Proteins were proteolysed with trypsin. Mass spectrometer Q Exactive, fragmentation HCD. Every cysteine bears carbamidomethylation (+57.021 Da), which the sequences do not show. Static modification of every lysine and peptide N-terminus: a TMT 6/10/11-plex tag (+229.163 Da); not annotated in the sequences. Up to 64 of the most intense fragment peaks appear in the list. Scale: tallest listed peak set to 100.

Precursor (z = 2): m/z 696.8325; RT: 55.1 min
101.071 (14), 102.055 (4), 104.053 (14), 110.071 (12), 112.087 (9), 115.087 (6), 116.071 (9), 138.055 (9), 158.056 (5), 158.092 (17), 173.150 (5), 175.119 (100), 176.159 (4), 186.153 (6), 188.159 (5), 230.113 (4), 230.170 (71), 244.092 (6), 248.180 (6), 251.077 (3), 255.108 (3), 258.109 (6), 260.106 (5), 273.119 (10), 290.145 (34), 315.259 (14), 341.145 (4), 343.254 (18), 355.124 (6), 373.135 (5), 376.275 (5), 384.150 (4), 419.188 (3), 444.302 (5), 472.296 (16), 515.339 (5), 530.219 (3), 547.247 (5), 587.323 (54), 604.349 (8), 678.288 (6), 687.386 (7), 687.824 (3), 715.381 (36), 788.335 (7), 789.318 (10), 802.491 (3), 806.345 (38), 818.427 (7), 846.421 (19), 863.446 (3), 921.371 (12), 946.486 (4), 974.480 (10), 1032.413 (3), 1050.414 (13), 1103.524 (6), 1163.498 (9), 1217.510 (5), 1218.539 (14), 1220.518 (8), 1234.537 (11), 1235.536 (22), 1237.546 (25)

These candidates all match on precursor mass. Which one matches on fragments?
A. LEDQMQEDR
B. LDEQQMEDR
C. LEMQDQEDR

Final answer: A, LEDQMQEDR. Ion matches (b and y): 16 for A, 12 for B and 12 for C.

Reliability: 0.99
Ions assigned: 175.119 [y1], 290.145 [y2], 419.188 [y3], 547.247 [y4], 678.288 [y5], 806.345 [y6], 921.371 [y7], 1050.414 [y8], 343.254 [b1], 472.296 [b2], 587.323 [b3], 715.381 [b4], 846.421 [b5], 974.480 [b6], 1103.524 [b7], 1218.539 [b8], 158.092 [y1-NH3], 273.119 [y2-NH3], 530.219 [y4-NH3], 788.335 [y6-H2O], 789.318 [y6-NH3], 315.259 [a1], 444.302 [a2], 687.386 [a4], 818.427 [a5], 946.486 [a6], 687.824 [precursor-H2O^2], 230.113 [internal-QE-CO], 244.092 [internal-DQ], 258.109 [internal-QE], 260.106 [internal-QM], 355.124 [internal-EDQ-H2O], 373.135 [internal-EDQ], 101.071 [Q immonium], 102.055 [E immonium], 104.053 [M immonium], 112.087 [R-NH3 immonium], 230.170 [whole tag]